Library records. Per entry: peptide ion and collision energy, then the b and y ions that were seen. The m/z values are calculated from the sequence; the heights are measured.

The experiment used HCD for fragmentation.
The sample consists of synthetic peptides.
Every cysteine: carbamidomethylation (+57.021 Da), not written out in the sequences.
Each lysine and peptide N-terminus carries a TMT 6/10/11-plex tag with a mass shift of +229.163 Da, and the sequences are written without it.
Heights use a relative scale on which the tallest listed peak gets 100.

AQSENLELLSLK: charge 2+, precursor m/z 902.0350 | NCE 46
301.207 100 b1
376.276 64 y1
429.266 76 b2
489.360 23 y2
516.298 37 b3
576.392 33 y3
645.341 57 b4
689.476 13 y4
759.383 98 b5
802.560 7 y5
872.468 32 b6
931.603 2 y6
1001.510 46 b7
1044.687 1 y7
1114.594 9 b8
1227.678 2 b9

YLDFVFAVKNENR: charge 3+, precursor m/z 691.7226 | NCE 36
175.119 58 y1
289.162 67 y2
393.234 45 b1
418.204 7 y3
445.256 3 y5++
494.790 7 y6++
506.318 31 b2
530.309 9 y7++
532.247 12 y4
603.843 11 y8++
621.345 100 b3
653.377 5 y9++
726.912 42 y10++
768.413 48 b4
771.460 12 b9++
784.425 9 y11++
828.482 7 b10++
840.967 10 y12++
867.481 42 b5
889.505 10 y5
893.003 10 b11++
950.024 15 b12++
988.574 7 y6
1014.550 10 b6
1059.611 11 y7
1085.587 7 b7
1206.679 10 y8
1305.748 3 y9

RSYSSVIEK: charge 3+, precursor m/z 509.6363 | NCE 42
193.639 6 b1++
237.155 7 b2++
318.687 2 b3++
362.203 10 b4++
376.276 65 y1
386.271 5 b1
405.719 40 b5++
455.253 16 b6++
473.303 2 b2
505.318 100 y2
511.795 7 b7++
576.317 7 b8++
618.402 57 y3
636.367 2 b3
717.471 8 y4
723.399 4 b4
804.503 4 y5
810.431 21 b5
909.499 16 b6
1022.583 3 b7
1141.630 1 y8
1151.626 3 b8

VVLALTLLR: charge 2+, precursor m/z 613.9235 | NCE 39
175.119 100 y1
288.203 7 y2
329.239 74 b1
401.287 7 y3
428.307 50 b2
502.335 6 y4
541.391 39 b3
612.428 70 b4
615.419 11 y5
686.456 25 y6
725.512 47 b5
799.540 36 y7
826.560 54 b6
898.608 73 y8
939.644 10 b7
1052.728 8 b8